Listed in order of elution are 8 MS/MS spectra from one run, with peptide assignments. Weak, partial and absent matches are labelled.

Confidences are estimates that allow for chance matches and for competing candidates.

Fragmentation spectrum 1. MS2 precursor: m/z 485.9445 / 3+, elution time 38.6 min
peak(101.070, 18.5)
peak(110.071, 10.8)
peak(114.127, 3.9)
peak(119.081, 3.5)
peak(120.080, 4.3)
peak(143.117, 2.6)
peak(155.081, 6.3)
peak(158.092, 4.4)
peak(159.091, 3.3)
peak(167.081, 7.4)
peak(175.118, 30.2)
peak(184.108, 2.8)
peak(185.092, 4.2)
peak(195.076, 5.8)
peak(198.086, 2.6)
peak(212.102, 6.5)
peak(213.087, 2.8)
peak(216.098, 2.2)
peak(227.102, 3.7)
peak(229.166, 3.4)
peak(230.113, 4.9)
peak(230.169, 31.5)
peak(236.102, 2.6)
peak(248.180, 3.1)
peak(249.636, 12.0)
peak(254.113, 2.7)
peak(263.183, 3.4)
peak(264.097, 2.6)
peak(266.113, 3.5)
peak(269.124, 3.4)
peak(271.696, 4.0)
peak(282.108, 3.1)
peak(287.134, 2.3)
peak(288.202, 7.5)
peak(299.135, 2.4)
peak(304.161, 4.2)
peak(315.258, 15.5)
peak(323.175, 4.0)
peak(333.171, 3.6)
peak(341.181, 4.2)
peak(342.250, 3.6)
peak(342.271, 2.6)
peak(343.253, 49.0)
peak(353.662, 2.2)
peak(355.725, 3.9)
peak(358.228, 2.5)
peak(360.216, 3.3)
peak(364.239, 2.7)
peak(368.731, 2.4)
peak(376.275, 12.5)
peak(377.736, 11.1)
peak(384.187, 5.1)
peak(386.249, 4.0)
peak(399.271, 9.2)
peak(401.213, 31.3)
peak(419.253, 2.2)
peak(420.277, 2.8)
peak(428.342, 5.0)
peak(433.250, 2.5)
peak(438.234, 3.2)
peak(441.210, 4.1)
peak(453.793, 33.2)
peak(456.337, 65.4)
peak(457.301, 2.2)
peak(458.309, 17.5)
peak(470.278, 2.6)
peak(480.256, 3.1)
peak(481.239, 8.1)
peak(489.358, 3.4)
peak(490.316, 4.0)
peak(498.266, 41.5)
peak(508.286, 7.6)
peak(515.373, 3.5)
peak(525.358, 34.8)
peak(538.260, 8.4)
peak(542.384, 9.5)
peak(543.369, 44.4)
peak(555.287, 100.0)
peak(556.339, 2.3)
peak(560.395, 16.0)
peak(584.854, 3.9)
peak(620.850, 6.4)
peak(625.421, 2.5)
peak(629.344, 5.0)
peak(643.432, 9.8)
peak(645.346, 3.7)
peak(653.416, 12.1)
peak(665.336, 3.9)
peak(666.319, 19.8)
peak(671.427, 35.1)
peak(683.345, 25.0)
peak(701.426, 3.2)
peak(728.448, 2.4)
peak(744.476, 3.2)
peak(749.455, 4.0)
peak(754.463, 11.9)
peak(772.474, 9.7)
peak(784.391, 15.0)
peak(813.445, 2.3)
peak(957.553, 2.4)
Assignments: y1 +R (175.118), y2 +E (304.161), y3 +P (401.213), y4 +P (498.266), y4^2+ (249.636), y5 +G (555.287), y6 +Q (683.345), y7 +T (784.391), b1 +(tmt)-I (343.253), b2 +L (456.337), b3 +S (543.369), b4 +Q (671.427), b5 +T (772.474), b7 +QG (957.553), y1-NH3 (158.092), y2-NH3 (287.134), y3-NH3 (384.187), y4-H2O (480.256), y4-NH3 (481.239), y5-NH3 (538.260), y6-H2O (665.336), y6-NH3 (666.319), y6-H2O^2+ (333.171), b3-H2O (525.358), b4-H2O (653.416), b5-H2O (754.463), a1 (315.258), a2 (428.342), a3 (515.373), a4 (643.432), a5 (744.476), int(GP) (155.081), int(SQ-H2O) (198.086), int(QT-H2O) (212.102), int(SQ) (216.098), int(PE) (227.102), int(QT) (230.113), immonium Q (101.070), intact tag (230.169)
Proposed peptides: {"(tmt)-ILSQTQGPPER with an M+1 precursor": "99%"}
Modifications: a TMT 6/10/11-plex tag on the N-terminus
Calculated monoisotopic mass: 1453.8092 Da
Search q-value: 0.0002
Protein: Xylulose kinase (XYLB, A0ABI7WP69)
Taxon: Felis catus
Neutral mass: 1454.812 Da (M+1 peak)

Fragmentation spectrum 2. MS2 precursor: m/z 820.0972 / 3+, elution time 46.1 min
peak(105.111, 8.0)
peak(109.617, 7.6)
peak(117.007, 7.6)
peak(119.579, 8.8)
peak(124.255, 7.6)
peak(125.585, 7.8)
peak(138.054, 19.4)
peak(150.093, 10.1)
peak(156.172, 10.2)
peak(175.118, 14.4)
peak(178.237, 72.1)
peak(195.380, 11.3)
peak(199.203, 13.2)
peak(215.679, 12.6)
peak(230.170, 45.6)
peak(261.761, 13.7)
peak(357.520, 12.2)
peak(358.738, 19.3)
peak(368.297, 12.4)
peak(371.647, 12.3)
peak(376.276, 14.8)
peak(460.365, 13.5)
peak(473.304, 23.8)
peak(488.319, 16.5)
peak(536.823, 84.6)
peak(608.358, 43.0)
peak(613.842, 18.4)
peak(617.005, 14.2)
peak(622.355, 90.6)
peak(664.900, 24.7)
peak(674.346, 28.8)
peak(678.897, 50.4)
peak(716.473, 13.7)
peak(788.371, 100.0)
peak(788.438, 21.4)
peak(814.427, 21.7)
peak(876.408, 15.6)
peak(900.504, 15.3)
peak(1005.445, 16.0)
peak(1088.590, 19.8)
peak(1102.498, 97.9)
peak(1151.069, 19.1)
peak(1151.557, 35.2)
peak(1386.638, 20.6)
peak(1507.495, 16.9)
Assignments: y1 +R (175.118), y6 (674.346), y8 +SD (876.408), y9 +E (1005.445), y10 +P (1102.498), y13 +GNL (1386.638), b2 +(tmt)-K(tmt)E (716.473), b2^2+ (358.738), b5^2+ +IQN(deam) (536.823), b7^2+ +GN (622.355), b8^2+ +L (678.897), b7-NH3^2+ (613.842), p-NH3^3+ (814.427), intact tag (230.170)
Proposed peptides: {"(tmt)-K(tmt)EIQN(deam)GNLPESDSESVPR": "90%"}
Modifications: a TMT 6/10/11-plex tag on the N-terminus, a TMT 6/10/11-plex tag on K1 and deamidation on N5
Calculated monoisotopic mass: 2457.2753 Da
Protein: Ribosome receptor lysine/proline rich domain-containing protein (KTN1, A0ABI7YP03)
Taxon: Felis catus
Neutral mass: 2457.270 Da

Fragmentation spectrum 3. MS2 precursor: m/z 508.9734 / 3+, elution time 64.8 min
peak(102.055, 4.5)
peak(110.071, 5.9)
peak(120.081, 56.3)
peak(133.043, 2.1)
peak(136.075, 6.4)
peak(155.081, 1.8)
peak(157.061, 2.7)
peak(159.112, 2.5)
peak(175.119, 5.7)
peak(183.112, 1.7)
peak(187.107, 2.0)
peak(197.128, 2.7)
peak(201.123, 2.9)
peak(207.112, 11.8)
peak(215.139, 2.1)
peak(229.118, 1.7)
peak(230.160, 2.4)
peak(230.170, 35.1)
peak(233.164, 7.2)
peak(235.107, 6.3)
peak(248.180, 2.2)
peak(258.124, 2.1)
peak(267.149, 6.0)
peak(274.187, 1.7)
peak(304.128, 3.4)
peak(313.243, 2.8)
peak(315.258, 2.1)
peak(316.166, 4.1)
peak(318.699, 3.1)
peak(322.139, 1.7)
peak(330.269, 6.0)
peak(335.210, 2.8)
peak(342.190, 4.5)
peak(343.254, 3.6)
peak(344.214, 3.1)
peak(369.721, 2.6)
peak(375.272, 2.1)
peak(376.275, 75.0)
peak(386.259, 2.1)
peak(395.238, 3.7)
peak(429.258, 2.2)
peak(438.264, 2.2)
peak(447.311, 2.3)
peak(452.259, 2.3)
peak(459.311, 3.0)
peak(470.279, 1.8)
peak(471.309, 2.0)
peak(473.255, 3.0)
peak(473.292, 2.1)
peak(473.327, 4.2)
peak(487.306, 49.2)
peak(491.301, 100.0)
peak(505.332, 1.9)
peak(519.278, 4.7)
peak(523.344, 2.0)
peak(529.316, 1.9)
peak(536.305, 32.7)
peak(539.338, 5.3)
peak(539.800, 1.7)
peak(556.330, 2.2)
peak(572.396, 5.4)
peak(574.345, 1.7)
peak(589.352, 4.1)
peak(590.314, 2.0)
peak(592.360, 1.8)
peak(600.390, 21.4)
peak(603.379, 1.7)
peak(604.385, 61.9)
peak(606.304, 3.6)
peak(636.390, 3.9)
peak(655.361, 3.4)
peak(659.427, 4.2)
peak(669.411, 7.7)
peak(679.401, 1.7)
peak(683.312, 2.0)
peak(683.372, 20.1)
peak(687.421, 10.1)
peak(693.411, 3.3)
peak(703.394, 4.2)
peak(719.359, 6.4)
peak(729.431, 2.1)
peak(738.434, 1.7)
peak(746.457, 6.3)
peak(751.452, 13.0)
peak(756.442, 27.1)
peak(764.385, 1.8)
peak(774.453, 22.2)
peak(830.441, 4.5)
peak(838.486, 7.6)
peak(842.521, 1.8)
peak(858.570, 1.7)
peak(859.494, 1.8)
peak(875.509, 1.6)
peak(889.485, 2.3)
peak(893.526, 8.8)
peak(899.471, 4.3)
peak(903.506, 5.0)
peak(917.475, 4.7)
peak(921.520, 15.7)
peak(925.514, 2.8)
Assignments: y1 +K(tmt) (376.275), y2 +D (491.301), y3 +I (604.385), y4 +F (751.452), y5 +S (838.486), y6 +S (925.514), b2 +K(tmt)E (487.306), b3 +L (600.390), b4 +S (687.421), b4^2+ (344.214), b5 +S (774.453), b6 +F (921.520), y2-H2O (473.292), b2-NH3 (470.279), b4-H2O (669.411), b4-H2O^2+ (335.210), b5-H2O (756.442), b6-H2O (903.506), b6-H2O^2+ (452.259), a1 (330.269), a2 (459.311), a3 (572.396), a4 (659.427), a5 (746.457), a6 (893.526), int(LS-H2O) (183.112), int(LS) (201.123), int(SF-CO) (207.112), int(ID) (229.118), int(SF) (235.107), int(SSF-H2O) (304.128), int(SSF) (322.139), immonium E (102.055), immonium F (120.081), intact tag (230.170)
Proposed peptides: {"K(tmt)ELSSFIDK(tmt)": "90%"}
Modifications: a TMT 6/10/11-plex tag on K1 and a TMT 6/10/11-plex tag on K9
Calculated monoisotopic mass: 1523.8965 Da
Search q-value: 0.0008
Protein: Vitamin D-binding protein (GC, A0ABI7XRM3)
Taxon: Felis catus
Neutral mass: 1523.898 Da

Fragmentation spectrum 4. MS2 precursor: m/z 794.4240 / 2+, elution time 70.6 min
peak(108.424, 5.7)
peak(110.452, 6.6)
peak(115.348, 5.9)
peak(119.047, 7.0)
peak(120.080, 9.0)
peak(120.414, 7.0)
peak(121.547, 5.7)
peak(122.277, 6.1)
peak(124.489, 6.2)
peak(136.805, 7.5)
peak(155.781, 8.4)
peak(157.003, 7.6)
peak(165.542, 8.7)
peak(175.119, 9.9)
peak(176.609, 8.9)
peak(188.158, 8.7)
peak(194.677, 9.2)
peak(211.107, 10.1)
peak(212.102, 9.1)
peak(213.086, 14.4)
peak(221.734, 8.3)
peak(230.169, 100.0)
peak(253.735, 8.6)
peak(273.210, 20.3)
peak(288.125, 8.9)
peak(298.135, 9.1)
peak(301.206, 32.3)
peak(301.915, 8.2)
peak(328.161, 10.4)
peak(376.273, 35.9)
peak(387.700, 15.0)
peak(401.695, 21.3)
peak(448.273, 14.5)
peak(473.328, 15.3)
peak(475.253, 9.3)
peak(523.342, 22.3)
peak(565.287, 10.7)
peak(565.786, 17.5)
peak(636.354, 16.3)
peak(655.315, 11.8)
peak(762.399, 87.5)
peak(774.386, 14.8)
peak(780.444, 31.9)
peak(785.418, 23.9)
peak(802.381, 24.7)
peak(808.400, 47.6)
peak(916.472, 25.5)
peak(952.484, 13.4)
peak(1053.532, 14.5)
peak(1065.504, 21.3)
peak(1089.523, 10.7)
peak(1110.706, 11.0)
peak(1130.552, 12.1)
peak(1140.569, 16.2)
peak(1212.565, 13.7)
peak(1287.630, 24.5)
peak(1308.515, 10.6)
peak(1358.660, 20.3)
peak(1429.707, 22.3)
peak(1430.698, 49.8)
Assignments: y1 +K(tmt) (376.273), y2 +F (523.342), y4 +QE (780.444), y6 +GN(deam) (952.484), y7 +T (1053.532), y8 +S (1140.569), y9 +F (1287.630), b1 +(tmt)-A (301.206), b2 +F (448.273), b4 +ST (636.354), b6 +GN(deam) (808.400), b8 +QE (1065.504), b9 +F (1212.565), a1 (273.210), p-H2O^2+ (785.418), immonium F (120.080), intact tag (230.169)
Proposed peptides: {"(tmt)-AFSTGN(deam)QEFK(tmt)": "99%"}
Modifications: a TMT 6/10/11-plex tag on the N-terminus, deamidation on N6 and a TMT 6/10/11-plex tag on K10
Calculated monoisotopic mass: 1586.8346 Da
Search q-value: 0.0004
Protein: Pantetheinase (VNN1, A0ABI7XC02)
Taxon: Felis catus
Neutral mass: 1586.833 Da

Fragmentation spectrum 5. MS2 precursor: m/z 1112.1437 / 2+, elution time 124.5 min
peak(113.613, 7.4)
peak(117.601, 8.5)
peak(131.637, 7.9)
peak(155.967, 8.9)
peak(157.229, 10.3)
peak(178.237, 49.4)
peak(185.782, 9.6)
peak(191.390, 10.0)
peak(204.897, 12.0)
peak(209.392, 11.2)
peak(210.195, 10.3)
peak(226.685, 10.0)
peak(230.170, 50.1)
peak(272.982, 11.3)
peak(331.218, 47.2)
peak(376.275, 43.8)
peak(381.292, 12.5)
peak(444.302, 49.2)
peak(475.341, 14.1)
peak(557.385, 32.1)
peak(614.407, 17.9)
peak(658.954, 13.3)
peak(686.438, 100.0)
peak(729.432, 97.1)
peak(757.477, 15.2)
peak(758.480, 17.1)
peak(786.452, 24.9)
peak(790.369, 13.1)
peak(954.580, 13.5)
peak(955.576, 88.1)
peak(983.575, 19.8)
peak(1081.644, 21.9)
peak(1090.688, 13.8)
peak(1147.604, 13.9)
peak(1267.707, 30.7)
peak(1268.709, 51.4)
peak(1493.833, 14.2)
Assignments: y1 +K(tmt) (376.275), y2 +V (475.341), y4 +PN (686.438), y5 +A (757.477), y7 +PT (955.576), b1 +(tmt)-T (331.218), b2 +L (444.302), b3 +L (557.385), b4 +G (614.407), b5 +D (729.432), b6 +G (786.452), b9 +PVV (1081.644), b11 +AD (1267.707), intact tag (230.170), y5 13C (758.480), b11 13C (1268.709)
Proposed peptides: {"(tmt)-TLLGDGPVVADPTAPNVK(tmt) with an M+1 precursor": "99%"}
Modifications: a TMT 6/10/11-plex tag on the N-terminus and a TMT 6/10/11-plex tag on K18
Calculated monoisotopic mass: 2221.2724 Da
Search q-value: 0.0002
Protein: Rho GDP dissociation inhibitor beta (ARHGDIB, A0ABI7ZW65)
Taxon: Felis catus
Neutral mass: 2222.273 Da (M+1 peak)

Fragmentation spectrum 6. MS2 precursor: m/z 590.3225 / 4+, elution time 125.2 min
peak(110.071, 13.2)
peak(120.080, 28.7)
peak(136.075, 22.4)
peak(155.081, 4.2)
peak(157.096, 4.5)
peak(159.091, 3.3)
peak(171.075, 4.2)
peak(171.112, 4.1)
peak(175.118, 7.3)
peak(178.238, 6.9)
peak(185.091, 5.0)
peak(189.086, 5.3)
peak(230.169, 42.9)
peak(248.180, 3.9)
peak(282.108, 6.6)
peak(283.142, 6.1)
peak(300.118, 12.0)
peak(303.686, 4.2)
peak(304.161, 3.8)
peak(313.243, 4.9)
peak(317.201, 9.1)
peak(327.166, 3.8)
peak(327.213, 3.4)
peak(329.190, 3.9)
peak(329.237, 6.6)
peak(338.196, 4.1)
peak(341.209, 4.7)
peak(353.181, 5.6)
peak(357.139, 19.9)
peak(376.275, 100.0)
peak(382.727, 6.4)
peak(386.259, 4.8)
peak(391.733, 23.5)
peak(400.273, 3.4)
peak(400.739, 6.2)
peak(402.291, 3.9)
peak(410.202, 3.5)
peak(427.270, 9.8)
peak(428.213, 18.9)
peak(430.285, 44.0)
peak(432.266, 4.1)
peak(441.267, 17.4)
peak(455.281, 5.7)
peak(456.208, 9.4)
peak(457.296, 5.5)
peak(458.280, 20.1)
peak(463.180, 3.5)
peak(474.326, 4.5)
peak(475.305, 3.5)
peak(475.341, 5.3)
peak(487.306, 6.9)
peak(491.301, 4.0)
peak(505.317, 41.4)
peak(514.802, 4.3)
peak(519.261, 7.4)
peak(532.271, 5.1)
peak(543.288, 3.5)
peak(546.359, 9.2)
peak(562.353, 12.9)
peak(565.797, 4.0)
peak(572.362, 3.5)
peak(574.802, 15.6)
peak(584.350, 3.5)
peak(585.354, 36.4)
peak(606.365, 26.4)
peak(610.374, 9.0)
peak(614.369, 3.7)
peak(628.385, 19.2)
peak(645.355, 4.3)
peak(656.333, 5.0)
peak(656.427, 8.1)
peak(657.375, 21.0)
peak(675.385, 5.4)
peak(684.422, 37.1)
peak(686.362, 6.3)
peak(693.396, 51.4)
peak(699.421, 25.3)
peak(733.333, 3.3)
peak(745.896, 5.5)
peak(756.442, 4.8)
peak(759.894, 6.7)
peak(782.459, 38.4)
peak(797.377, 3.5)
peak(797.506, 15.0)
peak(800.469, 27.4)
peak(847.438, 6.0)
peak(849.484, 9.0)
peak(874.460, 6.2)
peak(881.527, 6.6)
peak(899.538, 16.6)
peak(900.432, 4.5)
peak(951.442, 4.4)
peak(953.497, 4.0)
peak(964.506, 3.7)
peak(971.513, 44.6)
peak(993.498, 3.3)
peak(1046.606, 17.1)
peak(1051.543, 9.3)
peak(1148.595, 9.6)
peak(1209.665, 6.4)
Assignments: y1 +K(tmt) (376.275), y2 +E (505.317), y3 +T (606.365), y3^2+ (303.686), y4 +S (693.396), y6 +GV (849.484), y7 +D (964.506), y8 +S (1051.543), y9 +P (1148.595), y9^2+ (574.802), y10^2+ +Y (656.333), b1 +(tmt)-S (317.201), b2 +I (430.285), b4 +PT (628.385), b5 +A (699.421), b6 +T (800.469), b7 +V (899.538), b8 +F (1046.606), b9 +Y (1209.665), y2-H2O (487.306), y4-H2O (675.385), y4-H2O^2+ (338.196), y9-H2O^2+ (565.797), b4-H2O (610.374), b6-H2O (782.459), b7-H2O (881.527), a2 (402.291), int(GV) (157.096), int(ST-H2O) (171.075), int(PS) (185.091), int(ST) (189.086), int(PSD-H2O) (282.108), int(PSD) (300.118), int(PSDG) (357.139), int(PSDGV) (456.208), int(YPSD) (463.180), immonium F (120.080), immonium Y (136.075), intact tag (230.169)
Proposed peptides: {"(tmt)-SIPTATVFYPSDGVSTEK(tmt) with an M+1 precursor": "99%"}
Modifications: a TMT 6/10/11-plex tag on the N-terminus and a TMT 6/10/11-plex tag on K18
Calculated monoisotopic mass: 2356.2568 Da
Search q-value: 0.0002
Protein: Transketolase (TKT, A0ABI7YVR3)
Taxon: Felis catus
Neutral mass: 2357.261 Da (M+1 peak)

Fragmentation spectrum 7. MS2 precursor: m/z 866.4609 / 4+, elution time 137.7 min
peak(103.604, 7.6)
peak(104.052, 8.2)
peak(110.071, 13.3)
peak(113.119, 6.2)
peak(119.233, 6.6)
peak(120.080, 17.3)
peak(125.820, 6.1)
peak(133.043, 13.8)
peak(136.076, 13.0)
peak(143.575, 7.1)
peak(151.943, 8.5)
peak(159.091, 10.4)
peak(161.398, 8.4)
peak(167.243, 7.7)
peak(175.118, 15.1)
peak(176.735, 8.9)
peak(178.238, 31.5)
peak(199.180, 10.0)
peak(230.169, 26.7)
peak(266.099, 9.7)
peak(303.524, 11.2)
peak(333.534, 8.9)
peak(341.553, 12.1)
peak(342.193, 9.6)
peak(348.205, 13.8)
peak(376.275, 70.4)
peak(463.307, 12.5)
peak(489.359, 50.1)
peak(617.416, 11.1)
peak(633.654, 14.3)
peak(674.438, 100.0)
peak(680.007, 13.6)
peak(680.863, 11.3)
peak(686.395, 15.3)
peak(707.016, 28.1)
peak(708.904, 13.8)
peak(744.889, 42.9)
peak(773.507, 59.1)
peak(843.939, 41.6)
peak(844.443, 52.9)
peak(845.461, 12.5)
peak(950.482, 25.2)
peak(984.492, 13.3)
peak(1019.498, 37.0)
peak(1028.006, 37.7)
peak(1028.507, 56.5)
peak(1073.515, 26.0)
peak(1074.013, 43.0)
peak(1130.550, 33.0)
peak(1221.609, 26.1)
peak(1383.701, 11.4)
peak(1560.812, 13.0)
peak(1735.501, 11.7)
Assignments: y1 +K(tmt) (376.275), y2 +L (489.359), y3 +Q (617.416), y4 +G (674.438), y5 +V (773.507), b4^2+ (348.205), b10^2+ (680.863), b11^2+ +Q (744.889), b13^2+ +PT (843.939), b15^3+ +PD (633.654), b17^2+ +SC(cam) (1073.515), b16-H2O^2+ (984.492), immonium M (104.052), immonium H (110.071), immonium C(cam) (133.043), intact tag (230.169), b13^2+ 13C (844.443), b17^2+ 13C (1074.013)
Proposed peptides: {"(tmt)-IQHSITAQDHQPTPDSC(cam)IISMVVGQLK(tmt) with an M+1 precursor": "85%", "anything else": "15%"}
Modifications: a TMT 6/10/11-plex tag on the N-terminus, carbamidomethylation on C17 and a TMT 6/10/11-plex tag on K27
Calculated monoisotopic mass: 3460.8212 Da
Protein: NTF2-related export protein (NUTF2, A0ABI7W8F0)
Taxon: Felis catus
Neutral mass: 3461.814 Da (M+1 peak)

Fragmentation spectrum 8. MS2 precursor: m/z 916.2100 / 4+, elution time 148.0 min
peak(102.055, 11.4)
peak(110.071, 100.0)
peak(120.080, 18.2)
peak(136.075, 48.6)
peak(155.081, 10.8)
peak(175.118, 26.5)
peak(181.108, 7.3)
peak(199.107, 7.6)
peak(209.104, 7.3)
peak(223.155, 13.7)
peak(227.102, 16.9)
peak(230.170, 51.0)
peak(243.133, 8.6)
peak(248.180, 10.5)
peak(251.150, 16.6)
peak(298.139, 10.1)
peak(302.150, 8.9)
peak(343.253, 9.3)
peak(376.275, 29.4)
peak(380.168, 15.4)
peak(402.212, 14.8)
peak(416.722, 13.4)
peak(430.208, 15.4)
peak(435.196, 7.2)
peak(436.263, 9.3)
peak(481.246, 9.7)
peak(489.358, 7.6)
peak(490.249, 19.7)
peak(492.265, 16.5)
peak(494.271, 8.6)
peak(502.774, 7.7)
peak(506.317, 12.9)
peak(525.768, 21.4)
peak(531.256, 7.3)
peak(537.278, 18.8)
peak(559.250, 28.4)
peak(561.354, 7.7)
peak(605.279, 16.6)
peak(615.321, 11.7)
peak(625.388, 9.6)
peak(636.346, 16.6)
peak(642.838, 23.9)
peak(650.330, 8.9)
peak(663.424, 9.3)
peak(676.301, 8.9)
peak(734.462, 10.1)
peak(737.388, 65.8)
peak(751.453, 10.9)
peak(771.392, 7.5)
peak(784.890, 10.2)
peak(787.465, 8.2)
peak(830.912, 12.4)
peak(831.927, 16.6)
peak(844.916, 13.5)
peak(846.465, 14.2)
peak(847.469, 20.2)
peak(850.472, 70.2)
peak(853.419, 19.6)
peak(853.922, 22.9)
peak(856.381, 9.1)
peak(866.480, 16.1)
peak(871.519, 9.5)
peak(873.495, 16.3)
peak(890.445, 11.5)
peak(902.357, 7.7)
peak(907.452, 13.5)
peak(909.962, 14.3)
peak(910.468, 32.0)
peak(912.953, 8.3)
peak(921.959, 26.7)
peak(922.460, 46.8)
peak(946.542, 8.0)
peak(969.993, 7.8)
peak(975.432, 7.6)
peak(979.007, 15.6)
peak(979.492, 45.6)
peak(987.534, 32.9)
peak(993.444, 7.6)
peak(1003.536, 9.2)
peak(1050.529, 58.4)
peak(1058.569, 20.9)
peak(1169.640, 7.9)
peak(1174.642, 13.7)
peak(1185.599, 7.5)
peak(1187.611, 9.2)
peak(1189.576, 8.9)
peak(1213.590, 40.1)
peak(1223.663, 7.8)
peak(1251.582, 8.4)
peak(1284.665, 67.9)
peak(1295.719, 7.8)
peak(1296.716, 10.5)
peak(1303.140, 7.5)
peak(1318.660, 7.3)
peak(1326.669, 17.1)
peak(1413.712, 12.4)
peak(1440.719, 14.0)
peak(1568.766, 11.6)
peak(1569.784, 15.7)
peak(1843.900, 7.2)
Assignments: y1 +R (175.118), y4 +AQY (537.278), y5 +V (636.346), y6 +T (737.388), y7 +L (850.472), y8 +H (987.534), y8^2+ (494.271), y9 +A (1058.569), y10 +E (1187.611), y11 +P (1284.665), y11^2+ (642.838), y12 +E (1413.712), y14^2+ +GA (771.392), y15^2+ +F (844.916), y17^2+ +PG (921.959), b2 +(tmt)-FD (492.265), b4 +TG (650.330), b7 +SLE (979.492), b8 +A (1050.529), b9 +Y (1213.590), b10 +L (1326.669), b11 +N (1440.719), b12 +Q (1568.766), b13^2+ +H (853.419), b14^2+ +L (909.962), y17-H2O^2+ (912.953), y18-NH3^2+ (969.993), a9 (1185.599), int(PG) (155.081), int(AH-CO) (181.108), int(EP-CO) (199.107), int(AH) (209.104), int(HL-CO) (223.155), int(EP) (227.102), int(LE) (243.133), int(HL) (251.150), int(AEP) (298.139), int(PGF) (302.150), int(NQH) (380.168), int(PGFGA) (430.208), int(PEAH) (435.196), int(PGFGAE) (559.250), immonium E (102.055), immonium H (110.071), immonium F (120.080), immonium Y (136.075), intact tag (230.170), b13^2+ 13C (853.922), b14^2+ 13C (910.468), y17^2+ 13C (922.460)
Proposed peptides: {"(tmt)-FDTGSLEAYLNQHLPGFGAEPEAHLTVAQYR with an M+1 precursor": "55%", "anything else": "45%"}
Neutral mass: 3660.811 Da (M+1 peak)

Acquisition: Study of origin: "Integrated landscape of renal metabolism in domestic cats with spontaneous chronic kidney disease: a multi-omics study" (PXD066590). Sample origin: Felis catus. The study profiles metabolic reprogramming in the kidneys of domestic cats with spontaneous chronic kidney disease, comparing healthy controls, early-stage (IRIS 1/2) and late-stage (IRIS 3/4) CKD. Renal cortex and medulla proteomes were measured with TMT 6-plex multiplexing, with pooled reference channels in every set, alongside serum metabolomics and tissue RNA-seq. Proteins were proteolysed with trypsin. Instrument for these spectra: Orbitrap Fusion Lumos.